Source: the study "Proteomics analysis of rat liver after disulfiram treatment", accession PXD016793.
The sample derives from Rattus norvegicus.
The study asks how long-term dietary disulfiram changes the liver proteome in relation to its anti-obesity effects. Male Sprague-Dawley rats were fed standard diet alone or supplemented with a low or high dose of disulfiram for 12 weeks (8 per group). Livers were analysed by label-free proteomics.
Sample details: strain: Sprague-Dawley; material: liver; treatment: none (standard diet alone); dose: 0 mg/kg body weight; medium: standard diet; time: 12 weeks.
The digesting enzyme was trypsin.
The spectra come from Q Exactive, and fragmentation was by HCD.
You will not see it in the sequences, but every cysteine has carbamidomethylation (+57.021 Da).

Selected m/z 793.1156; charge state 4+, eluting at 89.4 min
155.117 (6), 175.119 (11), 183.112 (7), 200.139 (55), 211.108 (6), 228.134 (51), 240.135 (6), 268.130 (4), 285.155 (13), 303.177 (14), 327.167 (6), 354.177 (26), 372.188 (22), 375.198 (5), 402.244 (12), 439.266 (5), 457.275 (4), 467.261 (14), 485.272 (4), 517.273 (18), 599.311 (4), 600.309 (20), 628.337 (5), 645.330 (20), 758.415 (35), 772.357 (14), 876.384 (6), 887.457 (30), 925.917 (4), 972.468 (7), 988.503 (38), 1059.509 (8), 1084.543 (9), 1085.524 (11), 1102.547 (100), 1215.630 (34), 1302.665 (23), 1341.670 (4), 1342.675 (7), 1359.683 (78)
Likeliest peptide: CNLGNLHTSHCLASGEVM[+15.9949]ISSLGDPQGNGK (0.60); or other (0.40)
Precursor neutral mass: 3168.433 Da
What each peak is: {"600.309": "y6", "772.357": "y8", "1059.509": "y11", "972.468": "y10", "876.384": "b16++", "375.198": "y4", "925.917": "b17++"}